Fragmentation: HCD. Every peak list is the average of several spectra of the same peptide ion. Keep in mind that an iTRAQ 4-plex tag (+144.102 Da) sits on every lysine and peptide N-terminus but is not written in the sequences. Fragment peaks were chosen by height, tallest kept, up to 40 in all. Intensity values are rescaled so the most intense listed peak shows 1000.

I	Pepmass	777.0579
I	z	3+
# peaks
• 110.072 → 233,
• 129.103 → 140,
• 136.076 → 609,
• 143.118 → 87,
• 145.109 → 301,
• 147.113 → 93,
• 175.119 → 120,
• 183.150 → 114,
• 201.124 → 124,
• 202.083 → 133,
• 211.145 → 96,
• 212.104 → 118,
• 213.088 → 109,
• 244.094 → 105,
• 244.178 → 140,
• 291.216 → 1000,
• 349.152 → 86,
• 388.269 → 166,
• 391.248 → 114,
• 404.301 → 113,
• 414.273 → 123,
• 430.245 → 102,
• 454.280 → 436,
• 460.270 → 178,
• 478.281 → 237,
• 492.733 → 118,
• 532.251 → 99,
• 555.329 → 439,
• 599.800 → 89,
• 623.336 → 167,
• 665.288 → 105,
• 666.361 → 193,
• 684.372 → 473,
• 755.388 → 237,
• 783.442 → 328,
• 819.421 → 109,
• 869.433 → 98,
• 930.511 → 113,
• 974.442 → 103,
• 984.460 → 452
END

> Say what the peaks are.
291.216: y1, 454.280: y2, 555.329: y3, 684.372: y4, 783.442: y5, 930.511: y6, 244.178: b1, 391.248: b2, 478.281: b3, 755.388: b5, 869.433: b6, 984.460: b7, 666.361: y4-H2O, 460.270: b3-H2O, 623.336: b4-H2O, 202.083: internal-SN, 349.152: internal-SNF, 136.076: Y immonium, 145.109: intact tag

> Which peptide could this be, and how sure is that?
VFSYNNDLTSNFVETYK
Estimated probability: 99%
Other contenders: -

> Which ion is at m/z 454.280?
m/z 454.280 is y2: the last 2 residues (YK), charge 1+.

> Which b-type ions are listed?
b1, b2, b3, b5, b6 and b7.

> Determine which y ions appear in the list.
y1, y2, y3, y4, y5 and y6.